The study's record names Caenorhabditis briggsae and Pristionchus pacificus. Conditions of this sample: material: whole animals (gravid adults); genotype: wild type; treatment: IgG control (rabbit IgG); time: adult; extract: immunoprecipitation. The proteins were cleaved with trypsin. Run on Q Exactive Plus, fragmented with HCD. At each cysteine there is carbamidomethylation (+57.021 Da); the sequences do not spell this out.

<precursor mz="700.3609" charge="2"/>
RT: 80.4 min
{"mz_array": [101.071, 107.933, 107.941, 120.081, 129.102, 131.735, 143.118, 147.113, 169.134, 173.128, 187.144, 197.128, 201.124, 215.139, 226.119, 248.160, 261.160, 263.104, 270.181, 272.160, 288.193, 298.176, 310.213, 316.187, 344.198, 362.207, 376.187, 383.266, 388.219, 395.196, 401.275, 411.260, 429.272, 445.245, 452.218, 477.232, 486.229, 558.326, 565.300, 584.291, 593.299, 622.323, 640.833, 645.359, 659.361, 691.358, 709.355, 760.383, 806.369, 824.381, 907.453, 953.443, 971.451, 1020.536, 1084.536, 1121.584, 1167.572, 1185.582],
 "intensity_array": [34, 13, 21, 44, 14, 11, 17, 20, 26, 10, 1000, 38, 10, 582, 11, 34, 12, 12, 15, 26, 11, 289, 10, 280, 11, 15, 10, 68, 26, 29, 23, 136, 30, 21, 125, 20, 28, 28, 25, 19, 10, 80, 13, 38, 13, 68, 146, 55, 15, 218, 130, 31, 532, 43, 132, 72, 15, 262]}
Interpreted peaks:
147.113 y1 +K
248.160 y2 +T
395.196 y3 +M(ox)
452.218 y4 +G
565.300 y5 +I
622.323 y6 +G
709.355 y7 +S
824.381 y8 +D
971.451 y9 +F
486.229 y9^2
1084.536 y10 +I
1185.582 y11 +T
593.299 y11^2
215.139 b2 +TL
316.187 b3 +T
429.272 b4 +I
129.102 y1-H2O
388.219 y4-CH4SO
645.359 y7-CH4SO
806.369 y8-H2O
907.453 y9-CH4SO
953.443 y9-H2O
1020.536 y10-CH4SO
1121.584 y11-CH4SO
1167.572 y11-H2O
584.291 y11-H2O^2
640.833 y12-H2O^2
197.128 b2-H2O
298.176 b3-H2O
411.260 b4-H2O
558.326 b5-H2O
760.383 b7-H2O
187.144 a2
288.193 a3
401.275 a4
261.160 internal IF
263.104 internal FD
344.198 internal TIF-H2O
362.207 internal TIF
376.187 internal IFD
477.232 internal TIFD
120.081 imm F
Hits: {"TLTIFDSGIGM(ox)TK": "secure"}
Elemental formula: C61H102N14O21S
Mass error: +0.6 ppm
Explained intensity: 93%
Bonds covered: 11 of 12
Source protein: Heat shock protein 90 (WBGene00107635, A0A8R1YC69)
Location: 74-86
Species: Pristionchus pacificus
Precursor neutral mass: 1398.707 Da